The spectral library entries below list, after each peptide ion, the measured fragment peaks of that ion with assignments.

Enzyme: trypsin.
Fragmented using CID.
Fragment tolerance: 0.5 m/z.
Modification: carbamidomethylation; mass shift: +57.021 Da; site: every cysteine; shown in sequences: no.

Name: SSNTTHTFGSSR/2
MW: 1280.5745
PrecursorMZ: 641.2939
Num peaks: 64
349.2 4 y3
372.3 5 b4-H2O
387.3 13 y7-H2O++
388.0 10
390.2 5 b4
396.4 13 y7++
406.3 27 y4
407.3 5 y4 isotope
437.6 15
438.3 11
447.0 8
448.3 4
455.2 11
456.3 5
466.4 4
470.5 5
473.2 12 b5-H2O
474.2 4
479.2 4
488.4 13 y9-H2O++
492.4 4
494.3 3
497.5 14 y9++
505.4 5
510.2 6
512.3 4
547.3 4
548.3 5
549.4 5
550.4 4
551.7 6
552.3 4
553.3 59 y5
554.4 47
555.4 4
556.5 4
557.3 5
559.6 4
562.5 4
563.5 6
564.3 5
565.5 8
566.3 5
654.4 76 y6
655.4 22 y6 isotope
711.4 6 b7-H2O
729.4 14 b7
730.4 6 b7 isotope
773.4 31
774.4 11
791.4 100 y7
792.4 30 y7 isotope
858.4 7 b8-H2O
859.4 4
874.4 9 y8-H2O
876.4 7 b8
892.5 46 y8
893.5 17 y8 isotope
933.5 5 b9
975.4 4 y9-H2O
993.5 15 y9
994.6 5 y9 isotope
1002.4 3 b10-H2O
1107.5 4
Chance of being right: 99%

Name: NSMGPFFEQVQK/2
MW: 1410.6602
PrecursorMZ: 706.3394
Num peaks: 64
315.2 7 b3-H2O
316.2 4
333.2 14 b3
372.2 5 b4-H2O
373.2 9 b4-NH3
374.3 10 y3
390.2 13 b4
458.3 4
459.3 4
485.2 8 y4-NH3
486.2 7
487.2 4 b5
502.3 17 y4
503.3 8
511.9 52 y8++
523.2 4
540.2 21 y9++
540.8 9
553.2 4
613.4 9
614.4 7
615.5 5
616.5 6
617.2 8 b6-NH3
620.9 4
631.3 40 y5
632.5 7 y5 isotope
763.3 5 b7-H2O
764.3 10 b7-NH3
778.4 34 y6
779.4 30
780.4 19
781.4 5 b7
782.4 14
800.5 7
801.5 7
817.9 10
875.4 17
890.4 4
891.5 4
892.5 5 b8-H2O
893.4 6 b8-NH3
907.4 12 y7-H2O
908.5 17 y7-NH3
910.4 5 b8
925.5 6 y7
975.0 7
987.7 4
1020.7 6
1021.6 14
1022.5 70 y8
1023.5 30 y8 isotope
1064.6 4
1079.5 100 y9
1080.5 48 y9 isotope
1120.5 5 b10-NH3
1137.4 5 b10
1168.6 5
1210.6 14 y10
1211.5 8 y10 isotope
1247.8 4
1248.5 4
1265.6 9 b11
1266.5 7 b11 isotope
Chance of being right: 99%

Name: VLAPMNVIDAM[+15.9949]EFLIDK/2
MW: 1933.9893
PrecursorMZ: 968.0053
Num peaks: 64
343.2 2
375.3 2 y3
414.3 2
442.2 5
488.3 3 y4
496.3 2
513.3 2
555.3 3
581.4 2
609.4 4 b6-NH3
626.4 3 b6
635.3 4 y5
670.4 3
708.3 5
709.5 2
725.5 7 b7
726.5 2 b7 isotope
741.5 2
764.5 2 y6
765.4 2
794.6 7
795.4 2
817.7 4
818.6 2
821.6 3 b8-NH3
826.7 100 y14++
827.5 15
830.0 3
830.6 4
836.5 2
837.5 3
838.6 3
875.3 3
876.0 3
878.5 3
982.5 7 y8
983.5 3 y8 isotope
1033.6 2
1054.0 3
1091.3 5
1097.6 22 y9
1098.6 11 y9 isotope
1099.6 2
1110.8 3
1111.6 3
1138.6 2
1146.6 3
1147.6 3
1164.8 2
1176.4 2
1190.7 2
1209.6 2
1210.7 33 y10
1211.6 17 y10 isotope
1212.6 5
1309.7 6 y11
1310.7 3 y11 isotope
1390.7 3
1423.7 7 y12
1424.8 5 y12 isotope
1425.8 2
1651.9 4 y14
1652.9 4 y14 isotope
1653.9 2
Chance of being right: 99%